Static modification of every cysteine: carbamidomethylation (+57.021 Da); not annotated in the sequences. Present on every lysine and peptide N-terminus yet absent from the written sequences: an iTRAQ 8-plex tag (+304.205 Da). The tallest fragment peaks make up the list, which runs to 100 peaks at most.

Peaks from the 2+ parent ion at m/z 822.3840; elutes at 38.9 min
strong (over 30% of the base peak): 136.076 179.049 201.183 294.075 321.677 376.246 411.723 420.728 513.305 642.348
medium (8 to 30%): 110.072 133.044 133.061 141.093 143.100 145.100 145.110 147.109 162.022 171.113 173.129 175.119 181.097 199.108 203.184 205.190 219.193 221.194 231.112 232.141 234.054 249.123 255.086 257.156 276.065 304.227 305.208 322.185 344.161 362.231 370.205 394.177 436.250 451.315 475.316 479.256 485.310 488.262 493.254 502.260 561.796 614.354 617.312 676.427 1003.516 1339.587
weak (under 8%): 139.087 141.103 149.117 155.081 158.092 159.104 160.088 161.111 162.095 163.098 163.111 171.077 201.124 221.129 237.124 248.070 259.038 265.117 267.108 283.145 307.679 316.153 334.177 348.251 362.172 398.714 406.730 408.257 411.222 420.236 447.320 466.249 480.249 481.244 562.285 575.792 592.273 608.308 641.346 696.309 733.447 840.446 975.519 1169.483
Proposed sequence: AHEPTYFTVDC, probability 99%
Modified residues: only the fixed ones
Monoisotopic mass: 1642.7604 Da
Error: -4.2 ppm
Cleavages seen: 8 of 10
Protein match: Filamin-A (FLNA, P21333)
Residues: 786-796
Protein's organism: Homo sapiens
Observed mass: 1642.753 Da
Annotation: y1 at 179.049; y2 at 294.075; b1 at 376.246; b2 at 513.305; b3 at 642.348; b5 at 840.446; b5^2 at 420.728; b6 at 1003.516; b6^2 at 502.260; b7^2 at 575.792; y2-18 at 276.065; b5-18^2 at 411.723; b6-18^2 at 493.254; b8-18^2 at 617.312; a1 at 348.251; a2 at 485.310; a3 at 614.354; a6 at 975.519; int PT-28 at 171.113; int TV-28 at 173.129; int PT-18 at 181.097; int PT at 199.108; int TV at 201.124; int FT-28 at 221.129; int FT-18 at 231.112; int TY-28 at 237.124; int FT at 249.123; int TY at 265.117; int HE at 267.108; int PTY-18 at 344.161; int PTY at 362.172; imm H at 110.072; imm C(cam) at 133.044; imm Y at 136.076; cleaved tag at 305.208

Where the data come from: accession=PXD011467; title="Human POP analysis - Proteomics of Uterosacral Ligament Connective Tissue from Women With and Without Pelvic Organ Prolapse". The sample was sourced from Homo sapiens. Proteolysis: trypsin. Instrument for these spectra: Q Exactive.